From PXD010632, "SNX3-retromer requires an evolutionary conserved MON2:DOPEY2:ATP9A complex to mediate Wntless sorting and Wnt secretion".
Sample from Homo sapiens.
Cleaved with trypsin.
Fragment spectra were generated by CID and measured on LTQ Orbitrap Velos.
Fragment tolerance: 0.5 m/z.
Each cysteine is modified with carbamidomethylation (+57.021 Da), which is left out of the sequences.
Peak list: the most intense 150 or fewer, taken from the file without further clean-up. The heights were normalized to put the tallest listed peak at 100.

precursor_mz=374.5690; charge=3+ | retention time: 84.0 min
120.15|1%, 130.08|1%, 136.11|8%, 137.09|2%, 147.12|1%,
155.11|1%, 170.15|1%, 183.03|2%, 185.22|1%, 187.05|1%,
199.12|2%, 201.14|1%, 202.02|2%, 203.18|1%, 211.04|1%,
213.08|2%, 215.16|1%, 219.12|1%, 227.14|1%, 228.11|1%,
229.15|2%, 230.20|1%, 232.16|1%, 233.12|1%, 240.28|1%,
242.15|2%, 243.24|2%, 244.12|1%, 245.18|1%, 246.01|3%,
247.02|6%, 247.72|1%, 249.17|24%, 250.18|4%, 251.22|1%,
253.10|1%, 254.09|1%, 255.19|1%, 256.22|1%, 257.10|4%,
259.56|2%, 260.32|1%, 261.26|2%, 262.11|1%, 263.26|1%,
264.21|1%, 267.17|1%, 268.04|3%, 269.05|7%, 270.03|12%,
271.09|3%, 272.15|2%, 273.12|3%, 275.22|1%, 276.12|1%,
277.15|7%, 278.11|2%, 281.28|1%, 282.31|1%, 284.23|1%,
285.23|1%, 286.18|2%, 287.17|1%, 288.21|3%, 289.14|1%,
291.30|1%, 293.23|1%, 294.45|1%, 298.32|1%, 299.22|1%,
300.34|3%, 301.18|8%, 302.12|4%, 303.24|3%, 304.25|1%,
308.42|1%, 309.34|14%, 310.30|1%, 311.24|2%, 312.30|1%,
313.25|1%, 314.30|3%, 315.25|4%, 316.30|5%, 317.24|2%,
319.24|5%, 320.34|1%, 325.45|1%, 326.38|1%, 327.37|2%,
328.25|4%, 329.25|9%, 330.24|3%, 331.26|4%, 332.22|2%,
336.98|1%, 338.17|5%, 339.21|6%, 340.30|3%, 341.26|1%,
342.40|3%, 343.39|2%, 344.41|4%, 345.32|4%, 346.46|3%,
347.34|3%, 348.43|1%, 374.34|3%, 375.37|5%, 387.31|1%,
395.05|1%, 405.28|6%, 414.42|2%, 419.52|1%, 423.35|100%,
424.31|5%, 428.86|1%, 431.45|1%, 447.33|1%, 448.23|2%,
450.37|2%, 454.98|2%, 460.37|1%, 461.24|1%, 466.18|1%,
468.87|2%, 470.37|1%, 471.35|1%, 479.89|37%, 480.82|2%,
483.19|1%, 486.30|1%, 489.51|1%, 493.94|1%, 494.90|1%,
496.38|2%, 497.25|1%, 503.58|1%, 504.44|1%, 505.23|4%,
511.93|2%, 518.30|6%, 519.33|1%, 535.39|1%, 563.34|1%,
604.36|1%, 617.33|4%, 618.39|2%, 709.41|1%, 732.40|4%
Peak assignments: 405.28 is y3 | 518.30 is y4 | 617.33 is y5 | 309.34 is y5^2 | 732.40 is y6 | 423.35 is y7^2 | 479.89 is y8^2 | 277.15 is b2 | 505.23 is b4 | 249.17 is a2 | 136.11 is imm. Y | 519.33 is y4+i | 618.39 is y5+i
Proposed peptide: YLLDVLNK[+8.0142]K[+8.0142] (firm, 99%)
Mods: a heavy SILAC label on K8 and a heavy SILAC label on K9; Bond coverage: 6 of 8; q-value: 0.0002; Organism: Homo sapiens; Neutral mass: 1120.685 Da; Residues whose order the peaks leave open: N7-K9